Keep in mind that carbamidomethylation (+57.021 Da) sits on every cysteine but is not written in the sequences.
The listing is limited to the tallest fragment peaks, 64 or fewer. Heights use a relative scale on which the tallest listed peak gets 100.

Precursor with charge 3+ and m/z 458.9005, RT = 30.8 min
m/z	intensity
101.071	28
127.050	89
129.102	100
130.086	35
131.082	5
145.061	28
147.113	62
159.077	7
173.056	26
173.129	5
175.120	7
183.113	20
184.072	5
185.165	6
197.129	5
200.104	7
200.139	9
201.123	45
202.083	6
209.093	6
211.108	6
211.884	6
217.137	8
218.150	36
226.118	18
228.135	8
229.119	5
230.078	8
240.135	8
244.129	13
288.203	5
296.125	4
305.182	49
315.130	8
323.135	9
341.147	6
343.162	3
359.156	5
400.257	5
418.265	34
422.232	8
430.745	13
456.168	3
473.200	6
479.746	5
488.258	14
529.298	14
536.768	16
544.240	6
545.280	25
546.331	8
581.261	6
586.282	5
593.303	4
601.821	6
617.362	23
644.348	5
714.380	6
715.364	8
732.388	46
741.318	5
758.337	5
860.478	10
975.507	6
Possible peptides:
- GDLNN[+0.9840]KDAQLSAK - 0.98
PTMs: deamidation on N5
Precursor mass error: +0.7 ppm
Explained intensity: 75%
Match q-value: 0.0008
Measured neutral mass: 1373.680 Da
Order not shown by the fragments: G1-D2, A8-Q9
Annotation:
129.102: y1-H2O+
147.113: y1+
305.182: y3+
732.388: y7+
201.123: y2-NH3+
218.150: y2+
130.086: y1-NH3+
418.265: y4+
145.061: a2+
101.071: imm(Q)
173.056: b2+
545.280: y10++
617.362: y6+
536.768: y10-NH3++
529.298: y5-NH3+
488.258: y9++
430.745: y8++
244.129: int. N[+0.9840]K
860.478: y8+
200.139: y2-H2O+
715.364: y7-NH3+
422.232: y8-NH3++
228.135: int. LN
230.078: int. NN[+0.9840]
315.130: int. DAQ
159.077: int. SA
200.104: int. AQ
601.821: y11++
473.200: int. NN[+0.9840]KD
202.083: int. NN[+0.9840]-CO
975.507: y9+
714.380: y7-H2O+
359.156: int. N[+0.9840]KD
131.082: int. SA-CO
229.119: int. DL
758.337: b7+
400.257: y4-H2O+
479.746: y9-NH3++
593.303: y11-NH3++
343.162: int. DLN

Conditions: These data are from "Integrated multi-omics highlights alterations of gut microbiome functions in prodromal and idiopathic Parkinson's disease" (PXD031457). Experimental condition: organism: human gut metagenome; material: feces. The digest was prepared with trypsin. The instrument in this experiment was Q Exactive HF.